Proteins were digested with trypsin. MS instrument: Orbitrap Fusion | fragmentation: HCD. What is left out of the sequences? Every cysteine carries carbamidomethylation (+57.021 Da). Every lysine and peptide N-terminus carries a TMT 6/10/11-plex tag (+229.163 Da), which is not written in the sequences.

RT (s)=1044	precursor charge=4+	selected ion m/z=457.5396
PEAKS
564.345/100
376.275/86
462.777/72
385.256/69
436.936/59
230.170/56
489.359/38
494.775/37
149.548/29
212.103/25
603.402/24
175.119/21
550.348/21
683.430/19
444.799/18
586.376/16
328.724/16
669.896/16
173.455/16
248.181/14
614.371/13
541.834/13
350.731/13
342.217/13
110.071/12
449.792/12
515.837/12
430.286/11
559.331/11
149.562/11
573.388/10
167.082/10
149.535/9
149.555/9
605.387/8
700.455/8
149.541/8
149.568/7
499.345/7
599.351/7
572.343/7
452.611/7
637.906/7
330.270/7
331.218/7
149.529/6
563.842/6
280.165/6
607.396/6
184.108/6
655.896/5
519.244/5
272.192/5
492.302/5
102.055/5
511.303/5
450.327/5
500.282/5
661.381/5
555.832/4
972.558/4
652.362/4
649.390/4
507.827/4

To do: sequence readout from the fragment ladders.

The 4+ precursor ion, m/z 457.5396, has neutral mass 1826.129 Da.

In the y series, reading runs from the C-terminus and begins at water plus a proton (19.018):
y1 376.275: +357.257 = K(+229.16)
y2 489.359: +113.084 = L/I
y3 603.402: +114.043 = N
y4 700.455: +97.053 = P
From the last y ion up to MH+: 1126.68 = an open gap

b ladder as read from the N-terminus, with a proton (1.007) as the base:
b1 331.218: +330.211 = T with the terminal +229.16
b2 430.286: +99.068 = V
b3 559.331: +129.045 = E

From b 559.331, y 700.455 and the neutral mass: 568.36 = an open gap

Putting the steps together: TVE(568.36 Da)PNLK. This is not a full sequence. Leu and Ile weigh the same, so both are written L.

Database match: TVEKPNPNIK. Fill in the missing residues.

568.36 = K(tmt)PN (calculated 568.354)
The whole peptide comes to 1826.123 Da, against 1826.129 measured.

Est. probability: 99%
Annotation:
- 564.345: b(6) 2+
- 376.275: y(1)
- 230.170: whole tag
- 489.359: y(2)
- 603.402: y(3)
- 683.430: y(4)-NH3
- 586.376: y(3)-NH3
- 669.896: b(8) 2+
- 350.731: y(4) 2+
- 342.217: y(4)-NH3 2+
- 449.792: b(4)-H2O 2+
- 430.286: b(2)
- 559.331: b(3)
- 700.455: y(4)
- 331.218: b(1)
- 102.055: imm. E
- 661.381: b(8)-NH3 2+
- 555.832: b(6)-NH3 2+